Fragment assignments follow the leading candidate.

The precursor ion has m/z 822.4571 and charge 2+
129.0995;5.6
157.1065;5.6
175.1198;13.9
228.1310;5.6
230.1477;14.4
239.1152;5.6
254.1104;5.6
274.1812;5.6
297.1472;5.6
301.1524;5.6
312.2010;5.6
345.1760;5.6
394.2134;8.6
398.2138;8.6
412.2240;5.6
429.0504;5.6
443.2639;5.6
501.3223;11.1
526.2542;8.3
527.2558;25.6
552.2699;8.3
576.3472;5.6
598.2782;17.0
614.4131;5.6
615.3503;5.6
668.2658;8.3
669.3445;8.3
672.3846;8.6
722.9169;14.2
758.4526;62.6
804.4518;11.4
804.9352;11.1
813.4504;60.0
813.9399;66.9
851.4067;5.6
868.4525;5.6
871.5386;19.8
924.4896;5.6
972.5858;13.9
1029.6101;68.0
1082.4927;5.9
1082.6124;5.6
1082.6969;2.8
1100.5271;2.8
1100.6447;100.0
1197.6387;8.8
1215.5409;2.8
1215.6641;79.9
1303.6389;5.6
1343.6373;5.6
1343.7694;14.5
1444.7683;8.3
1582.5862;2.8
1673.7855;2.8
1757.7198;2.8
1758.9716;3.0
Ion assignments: [(175.1198, "y1"), (301.1524, "b3"), (345.1760, "internal-TKD"), (412.2240, "b4-NH3"), (501.3223, "y4"), (598.2782, "b6-NH3"), (672.3846, "y13++"), (722.9169, "y14++"), (758.4526, "y7"), (813.4504, "prec-H2O++"), (813.9399, "prec-NH3++"), (868.4525, "b9-H2O"), (871.5386, "y8"), (972.5858, "y9"), (1029.6101, "y10"), (1100.6447, "y11"), (1215.6641, "y12"), (1343.7694, "y13")]
Plausible peptides:
1. QATKDAGTISGLNVLR [high]
Mods: none; Theoretical neutral mass: 1642.9002 Da; Error: -0.4 ppm; Intensity explained: 69%; Backbone bonds with an ion: 10 of 15; Order not shown by the fragments: Q1-A2, S10-L12, N13-L15

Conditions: The sample is from Cyprinus carpio. The enzyme used for digestion was trypsin. Recorded on TripleTOF 5600.